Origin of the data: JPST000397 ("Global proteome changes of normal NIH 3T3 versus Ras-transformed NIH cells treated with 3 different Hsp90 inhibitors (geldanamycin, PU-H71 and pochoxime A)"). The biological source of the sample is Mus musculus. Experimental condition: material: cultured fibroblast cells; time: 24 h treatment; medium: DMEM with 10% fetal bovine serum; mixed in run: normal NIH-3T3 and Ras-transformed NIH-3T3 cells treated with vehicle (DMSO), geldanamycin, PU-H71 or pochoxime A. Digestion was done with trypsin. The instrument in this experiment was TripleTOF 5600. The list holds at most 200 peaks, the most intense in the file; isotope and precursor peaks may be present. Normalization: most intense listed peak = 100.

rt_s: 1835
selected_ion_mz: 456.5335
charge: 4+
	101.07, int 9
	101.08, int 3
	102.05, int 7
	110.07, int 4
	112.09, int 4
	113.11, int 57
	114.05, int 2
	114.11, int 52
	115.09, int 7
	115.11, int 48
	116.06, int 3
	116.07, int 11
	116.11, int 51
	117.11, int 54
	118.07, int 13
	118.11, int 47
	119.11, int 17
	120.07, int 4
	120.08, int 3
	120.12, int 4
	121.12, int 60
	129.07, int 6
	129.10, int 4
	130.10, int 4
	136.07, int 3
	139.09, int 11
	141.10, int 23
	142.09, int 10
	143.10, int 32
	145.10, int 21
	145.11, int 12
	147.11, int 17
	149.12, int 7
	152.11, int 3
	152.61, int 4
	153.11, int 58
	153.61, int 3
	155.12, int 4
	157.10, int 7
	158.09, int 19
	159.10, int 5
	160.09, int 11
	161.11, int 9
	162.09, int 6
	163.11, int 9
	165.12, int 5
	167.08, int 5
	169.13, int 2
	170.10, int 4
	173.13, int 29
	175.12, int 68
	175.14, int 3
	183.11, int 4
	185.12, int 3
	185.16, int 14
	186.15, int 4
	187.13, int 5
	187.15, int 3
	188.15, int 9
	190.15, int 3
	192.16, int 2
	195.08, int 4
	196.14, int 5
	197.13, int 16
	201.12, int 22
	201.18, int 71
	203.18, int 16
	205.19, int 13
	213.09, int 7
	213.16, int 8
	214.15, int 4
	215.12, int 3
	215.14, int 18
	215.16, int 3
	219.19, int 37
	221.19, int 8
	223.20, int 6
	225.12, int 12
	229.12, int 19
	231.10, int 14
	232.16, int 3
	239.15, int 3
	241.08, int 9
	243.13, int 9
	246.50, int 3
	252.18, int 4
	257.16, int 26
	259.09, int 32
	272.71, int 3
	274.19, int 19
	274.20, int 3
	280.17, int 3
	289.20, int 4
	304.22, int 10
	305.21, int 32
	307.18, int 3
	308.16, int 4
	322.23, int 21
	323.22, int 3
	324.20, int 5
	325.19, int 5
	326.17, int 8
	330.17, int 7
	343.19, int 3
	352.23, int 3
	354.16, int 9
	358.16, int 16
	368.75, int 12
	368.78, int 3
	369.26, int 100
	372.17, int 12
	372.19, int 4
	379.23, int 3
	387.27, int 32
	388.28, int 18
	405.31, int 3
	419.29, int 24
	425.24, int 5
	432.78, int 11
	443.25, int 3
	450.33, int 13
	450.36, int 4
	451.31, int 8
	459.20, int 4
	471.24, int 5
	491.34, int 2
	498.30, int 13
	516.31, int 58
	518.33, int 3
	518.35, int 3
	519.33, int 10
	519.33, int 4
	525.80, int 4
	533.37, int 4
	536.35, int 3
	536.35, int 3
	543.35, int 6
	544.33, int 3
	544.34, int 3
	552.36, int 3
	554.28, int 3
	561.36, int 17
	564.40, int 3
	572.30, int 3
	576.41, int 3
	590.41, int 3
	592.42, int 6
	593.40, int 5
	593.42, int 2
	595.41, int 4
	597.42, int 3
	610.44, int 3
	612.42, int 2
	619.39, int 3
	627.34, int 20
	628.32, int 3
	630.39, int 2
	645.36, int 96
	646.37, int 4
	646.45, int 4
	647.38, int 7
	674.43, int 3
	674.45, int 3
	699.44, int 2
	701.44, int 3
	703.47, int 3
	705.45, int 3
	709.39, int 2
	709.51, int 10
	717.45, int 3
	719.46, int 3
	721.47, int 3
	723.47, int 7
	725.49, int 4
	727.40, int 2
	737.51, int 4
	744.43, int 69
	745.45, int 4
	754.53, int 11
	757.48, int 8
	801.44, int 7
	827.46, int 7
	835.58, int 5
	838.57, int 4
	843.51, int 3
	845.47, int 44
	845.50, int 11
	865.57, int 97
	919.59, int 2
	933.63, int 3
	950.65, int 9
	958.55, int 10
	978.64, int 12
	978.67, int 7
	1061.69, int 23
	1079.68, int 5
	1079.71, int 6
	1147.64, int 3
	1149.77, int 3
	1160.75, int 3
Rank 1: [iTRAQ8plex]-K[iTRAQ8plex]QITVEELVR 99%
Modified residues: an iTRAQ 8-plex tag on the N-terminus and an iTRAQ 8-plex tag on K1
Precursor error: -4.9 ppm
Explained intensity: 59%
Protein: Plectin (Plec, Q9QXS1)
Position in protein: 4034-4043
Taxon: Mus musculus
Identified fragments: b1^2 at 369.26, b2 at 865.57, y5 at 645.36, y6 at 744.43, y1 at 175.12, reporter ion at 121.12, y4 at 516.31, reporter ion at 113.11, reporter ion at 117.11, reporter ion at 114.11, reporter ion at 116.11, reporter ion at 115.11, reporter ion at 118.11, y7 at 845.47, y3 at 387.27, int EE at 259.09, whole tag at 305.21, int TV-CO at 173.13, y2-NH3 at 257.16, b4-H2O at 1061.69, int TV at 201.12, y5-H2O at 627.34, y1-NH3 at 158.09, int VE at 229.12, y2 at 274.19, int IT at 215.14, reporter ion at 119.11, int IT-H2O at 197.13, int VEE at 358.16, int EE-CO at 231.10, int LV-CO at 185.16, y4-H2O at 498.30, b3 at 978.64, int EL-H2O at 225.12, y8 at 958.55, a1 at 709.51, int EL at 243.13, int EE-H2O at 241.08, a3 at 950.65, imm. Q at 101.07, int LV at 213.16, y7-H2O at 827.46, imm. E at 102.05, int TVE at 330.17, b4 at 1079.71, int VEEL at 471.24, int TVEE at 459.20, b1 at 737.51, reporter ion at 120.12, imm. R-NH3 at 112.09, int TV-H2O at 183.11, b5-H2O at 1160.75, y5-NH3 at 628.32, int ITVE at 443.25, y6-NH3 at 727.40